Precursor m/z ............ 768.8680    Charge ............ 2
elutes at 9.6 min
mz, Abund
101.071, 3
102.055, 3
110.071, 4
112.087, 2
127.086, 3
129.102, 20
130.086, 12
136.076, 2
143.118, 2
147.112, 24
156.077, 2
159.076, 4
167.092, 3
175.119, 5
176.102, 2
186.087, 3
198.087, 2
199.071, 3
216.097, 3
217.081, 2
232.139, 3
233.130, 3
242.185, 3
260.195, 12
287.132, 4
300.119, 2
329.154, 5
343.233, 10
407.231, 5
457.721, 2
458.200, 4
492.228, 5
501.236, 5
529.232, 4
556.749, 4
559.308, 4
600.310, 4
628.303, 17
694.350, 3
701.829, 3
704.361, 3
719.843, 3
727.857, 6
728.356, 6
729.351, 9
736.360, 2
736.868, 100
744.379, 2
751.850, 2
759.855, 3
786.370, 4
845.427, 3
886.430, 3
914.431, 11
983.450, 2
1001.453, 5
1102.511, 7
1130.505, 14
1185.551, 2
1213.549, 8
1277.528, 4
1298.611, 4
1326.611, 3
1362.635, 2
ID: (cam)-RDEAVTGQSEM(ox)LK
Est. probability: 55%
Competing matches: RD(cam)EAVTGQSEM(ox)LK - 10%
The fragments leave the site open.
Observed mass: 1535.721 Da
Ions assigned, assuming the first:
- Q immonium, 101.071
- E immonium, 102.055
- R-NH3 immonium, 112.087
- y1-H2O, 129.102
- y1-NH3, 130.086
- y1, 147.112
- y2-H2O, 242.185
- y2, 260.195
- int. TGQ, 287.132
- b2, 329.154
- y3-CH4SO, 343.233
- y3, 407.231
- b8^2, 457.721
- b3, 458.200
- b9-H2O^2, 492.228
- b9^2, 501.236
- b4, 529.232
- b10-H2O^2, 556.749
- y5-CH4SO, 559.308
- a5, 600.310
- b5, 628.303
- b6, 729.351
- parent-CH4SO^2, 736.868
- parent-H2O^2, 759.855
- b7, 786.370
- a8, 886.430
- b8, 914.431
- b9-H2O, 983.450
- b9, 1001.453
- a10, 1102.511
- b10, 1130.505
- b11, 1277.528

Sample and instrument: The enzyme used for digestion was trypsin. Fragmentation by HCD; spectra measured on Q Exactive HF.